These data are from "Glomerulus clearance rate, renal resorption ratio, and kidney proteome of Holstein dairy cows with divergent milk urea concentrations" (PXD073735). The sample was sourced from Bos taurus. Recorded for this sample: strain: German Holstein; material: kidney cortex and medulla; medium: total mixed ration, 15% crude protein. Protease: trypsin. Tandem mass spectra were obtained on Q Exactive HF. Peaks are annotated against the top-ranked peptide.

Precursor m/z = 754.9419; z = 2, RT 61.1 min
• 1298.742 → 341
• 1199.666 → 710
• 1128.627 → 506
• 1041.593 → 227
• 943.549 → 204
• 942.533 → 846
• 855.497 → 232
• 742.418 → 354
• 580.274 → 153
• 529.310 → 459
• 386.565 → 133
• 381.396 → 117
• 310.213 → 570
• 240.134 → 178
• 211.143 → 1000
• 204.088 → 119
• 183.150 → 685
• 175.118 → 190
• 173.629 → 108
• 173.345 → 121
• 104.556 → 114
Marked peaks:
mz,ion
175.118,y1
529.310,y5
742.418,y7
855.497,y8
942.533,y9
1041.593,y10
1128.627,y11
1199.666,y12
1298.742,y13
211.143,b2
310.213,b3
183.150,a2
Top candidate: PLVASVSLNVPASVR
Confidence: firm
Close rivals: -
Precursor error: -2.0 ppm
Share of listed intensity explained: 83%
Taxon: Bos taurus
Precursor neutral mass: 1507.869 Da